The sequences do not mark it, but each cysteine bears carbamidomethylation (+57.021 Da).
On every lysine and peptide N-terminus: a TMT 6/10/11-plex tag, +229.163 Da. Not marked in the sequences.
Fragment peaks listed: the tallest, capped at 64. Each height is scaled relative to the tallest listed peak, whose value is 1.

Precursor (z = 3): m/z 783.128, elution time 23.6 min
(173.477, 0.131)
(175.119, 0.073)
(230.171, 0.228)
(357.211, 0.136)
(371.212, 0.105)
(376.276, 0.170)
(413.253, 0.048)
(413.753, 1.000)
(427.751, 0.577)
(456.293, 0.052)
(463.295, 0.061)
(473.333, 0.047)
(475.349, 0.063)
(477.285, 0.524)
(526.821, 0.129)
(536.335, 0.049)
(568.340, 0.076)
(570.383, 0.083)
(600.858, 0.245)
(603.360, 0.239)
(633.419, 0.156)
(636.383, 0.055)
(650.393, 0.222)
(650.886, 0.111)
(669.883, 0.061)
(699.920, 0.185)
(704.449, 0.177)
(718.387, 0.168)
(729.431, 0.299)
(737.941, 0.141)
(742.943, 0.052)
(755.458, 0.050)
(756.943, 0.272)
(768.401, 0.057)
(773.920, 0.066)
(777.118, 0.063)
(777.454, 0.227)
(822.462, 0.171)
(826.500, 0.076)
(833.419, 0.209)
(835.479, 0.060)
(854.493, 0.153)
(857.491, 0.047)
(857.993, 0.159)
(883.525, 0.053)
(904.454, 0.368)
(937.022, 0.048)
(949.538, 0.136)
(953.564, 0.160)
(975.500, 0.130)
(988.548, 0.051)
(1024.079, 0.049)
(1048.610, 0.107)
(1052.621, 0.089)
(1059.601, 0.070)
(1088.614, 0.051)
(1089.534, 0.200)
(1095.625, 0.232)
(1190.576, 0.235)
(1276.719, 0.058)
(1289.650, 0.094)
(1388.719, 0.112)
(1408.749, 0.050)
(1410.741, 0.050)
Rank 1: AAENKVEVVNMAGTVK (near certain, 99%)
Formula: C94[13C]12H182N23[15N]3O30S
Explained intensity: 30%
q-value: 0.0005
Residues whose order the peaks leave open: E3-V6, G13-T14
Annotation: b10++ (756.943) | b7++ (600.858) | cleaved tag (230.171) | parent-NH3+++ (777.454) | b8++ (650.393) | b9++ (699.920) | y5 (704.449) | b11++ (822.462) | y1 (376.276) | b12++ (857.993) | y4 (633.419) | y7 (949.538) | y8 (1048.610) | parent-H2O+++ (777.118) | y2 (475.349) | y6 (835.479) | y10 (1276.719) | y14++ (988.548) | y15++ (1024.079) | b6++ (536.335) | b14++ (937.022)

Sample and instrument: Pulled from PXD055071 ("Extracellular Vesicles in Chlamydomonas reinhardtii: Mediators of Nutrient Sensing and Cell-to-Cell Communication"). Biological source: Chlamydomonas reinhardtii. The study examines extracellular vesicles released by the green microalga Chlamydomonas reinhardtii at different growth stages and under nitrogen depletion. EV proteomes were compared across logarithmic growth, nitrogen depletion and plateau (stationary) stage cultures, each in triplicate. The sample: material: extracellular vesicles from culture medium. Digestion: trypsin. Instrument = Orbitrap Fusion; fragmentation = HCD.